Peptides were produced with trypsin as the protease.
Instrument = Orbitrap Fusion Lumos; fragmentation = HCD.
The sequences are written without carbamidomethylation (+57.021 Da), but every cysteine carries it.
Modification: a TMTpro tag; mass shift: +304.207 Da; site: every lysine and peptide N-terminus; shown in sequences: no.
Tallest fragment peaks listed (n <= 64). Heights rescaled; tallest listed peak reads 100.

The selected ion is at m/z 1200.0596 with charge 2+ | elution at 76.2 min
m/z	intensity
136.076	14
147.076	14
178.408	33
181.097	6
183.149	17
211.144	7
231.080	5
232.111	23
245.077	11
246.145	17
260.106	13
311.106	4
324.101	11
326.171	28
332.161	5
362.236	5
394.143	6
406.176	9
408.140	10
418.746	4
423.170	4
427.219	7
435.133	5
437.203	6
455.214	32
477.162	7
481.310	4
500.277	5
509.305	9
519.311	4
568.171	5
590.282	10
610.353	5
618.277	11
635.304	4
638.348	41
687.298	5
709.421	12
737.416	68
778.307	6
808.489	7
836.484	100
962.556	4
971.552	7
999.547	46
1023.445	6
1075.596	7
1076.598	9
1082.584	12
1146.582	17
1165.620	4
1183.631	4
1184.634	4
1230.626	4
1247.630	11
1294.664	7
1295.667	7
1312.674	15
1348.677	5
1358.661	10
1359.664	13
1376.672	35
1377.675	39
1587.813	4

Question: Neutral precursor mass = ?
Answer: 2398.105 Da, found by subtracting 1.00728 from the m/z and multiplying the difference by 2.

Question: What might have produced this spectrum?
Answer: GFEVVYM(+15.99)TEPIDEYCVQ [almost certain]

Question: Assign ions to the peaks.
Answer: y1 = 147.076, y2 = 246.145, y3 = 406.176, y8 = 1023.445, b1 = 362.236, b2 = 509.305, b3 = 638.348, b4 = 737.416, b5 = 836.484, b6 = 999.547, b7 = 1146.582, b8 = 1247.630, b9 = 1376.672, b7-CH4SO = 1082.584, b8-CH4SO = 1183.631, b9-CH4SO = 1312.674, b9-H2O = 1358.661, a2 = 481.310, a3 = 610.353, a4 = 709.421, a5 = 808.489, a6 = 971.552, a9 = 1348.677, internal PI-CO = 183.149, internal PI = 211.144, internal CV-CO = 232.111, internal DE = 245.077, internal CV = 260.106, internal YM(+15.99) = 311.106, internal YC = 324.101, internal PID = 326.171, internal DEY = 408.140, internal YCV = 423.170, internal EPID = 455.214, internal DEYC = 568.171, internal PIDEY = 618.277, internal PIDEYC = 778.307, imm(Y) = 136.076, b8-CH4SO isotope = 1184.634, b9-H2O isotope = 1359.664, b9 isotope = 1377.675

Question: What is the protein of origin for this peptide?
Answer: Heat shock protein HSP 90-beta (HSP90AB1, P08238), residues 507 to 523 (shared; other genes: 1).

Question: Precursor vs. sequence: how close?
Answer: The error is +0.5 ppm, given a calculated m/z of 1200.0589.